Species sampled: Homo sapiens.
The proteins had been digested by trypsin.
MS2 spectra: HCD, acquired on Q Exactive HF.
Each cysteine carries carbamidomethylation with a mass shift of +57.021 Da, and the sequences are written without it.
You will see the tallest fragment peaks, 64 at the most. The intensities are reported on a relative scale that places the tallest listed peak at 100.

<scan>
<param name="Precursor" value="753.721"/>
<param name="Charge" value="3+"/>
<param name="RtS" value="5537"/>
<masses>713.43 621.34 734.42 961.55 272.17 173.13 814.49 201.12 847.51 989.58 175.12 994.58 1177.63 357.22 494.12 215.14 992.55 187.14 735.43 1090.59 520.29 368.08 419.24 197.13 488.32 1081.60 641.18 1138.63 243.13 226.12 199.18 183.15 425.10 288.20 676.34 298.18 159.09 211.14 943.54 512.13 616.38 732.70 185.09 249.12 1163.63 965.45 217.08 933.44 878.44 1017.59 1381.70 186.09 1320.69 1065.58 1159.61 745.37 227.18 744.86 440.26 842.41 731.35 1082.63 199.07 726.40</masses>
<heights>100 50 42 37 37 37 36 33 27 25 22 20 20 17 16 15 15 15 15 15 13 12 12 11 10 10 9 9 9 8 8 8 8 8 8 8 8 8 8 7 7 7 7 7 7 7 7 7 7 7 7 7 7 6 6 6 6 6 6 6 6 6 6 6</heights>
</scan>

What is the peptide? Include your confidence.
- SLAMSVTTSGFSEFTPQSILR (0.99)

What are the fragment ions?
173.13: a2 | 175.12: y1 | 201.12: b2 | 288.20: y2 | 357.22: y6++ | 488.32: y4 | 616.38: y5 | 713.43: y6 | 814.49: y7 | 878.44: b9 | 943.54: y8-H2O | 961.55: y8 | 1090.59: y9 | 1159.61: y10-H2O | 1177.63: y10 | 1381.70: y12

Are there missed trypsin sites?
The peptide contains none.

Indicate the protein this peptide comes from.
Protein ELYS (AHCTF1, Q8WYP5), residues 1184 to 1204.

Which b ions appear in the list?
b2 and b9.

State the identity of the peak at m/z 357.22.
m/z 357.22 is assigned as y6++, that is, the last 6 residues (PQSILR), charge 2+.